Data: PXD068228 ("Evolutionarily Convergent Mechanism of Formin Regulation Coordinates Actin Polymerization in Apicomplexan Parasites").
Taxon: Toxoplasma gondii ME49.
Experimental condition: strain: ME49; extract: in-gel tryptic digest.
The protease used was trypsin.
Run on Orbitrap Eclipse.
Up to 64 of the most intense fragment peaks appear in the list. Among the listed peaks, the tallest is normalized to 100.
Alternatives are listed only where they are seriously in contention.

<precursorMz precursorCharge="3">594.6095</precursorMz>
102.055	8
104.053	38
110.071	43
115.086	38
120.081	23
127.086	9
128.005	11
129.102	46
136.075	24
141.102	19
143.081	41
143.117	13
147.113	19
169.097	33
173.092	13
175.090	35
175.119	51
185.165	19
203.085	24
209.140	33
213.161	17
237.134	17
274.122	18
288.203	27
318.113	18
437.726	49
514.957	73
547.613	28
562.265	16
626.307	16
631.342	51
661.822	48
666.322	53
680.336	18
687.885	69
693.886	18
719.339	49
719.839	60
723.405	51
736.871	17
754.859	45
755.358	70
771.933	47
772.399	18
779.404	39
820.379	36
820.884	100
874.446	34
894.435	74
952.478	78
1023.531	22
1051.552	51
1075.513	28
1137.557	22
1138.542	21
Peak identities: 175.12 (y1 +R), 666.32 (y5), 779.40 (y6 +L), 894.44 (y7 +D), 1137.56 (y9 +DK), 626.31 (y10++ +N), 661.82 (y11++ +A), 719.34 (y12++ +D), 754.86 (y13++ +A), 820.38 (y14++ +M), 143.08 (b2 +AA), 274.12 (b3 +M), 562.27 (y4-NH3), 115.09 (a2), 318.11 (int(MAD)), 102.06 (imm E), 104.05 (imm M), 120.08 (imm F), 719.84 (y12++ isotope), 755.36 (y13++ isotope)
Ranking:
* AAMADANDKDLSQFER (confidence 99%)
Formula: C73H116N22O28S; Calculated monoisotopic mass: 1780.8050 Da; Error: +0.9 ppm; Intensity explained: 39%; Backbone bonds with an ion: 10 of 15; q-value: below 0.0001; Protein: Aminopeptidase n, putative (TGME49_224460, S8EU57); Location: 502-517; Taxon: Toxoplasma gondii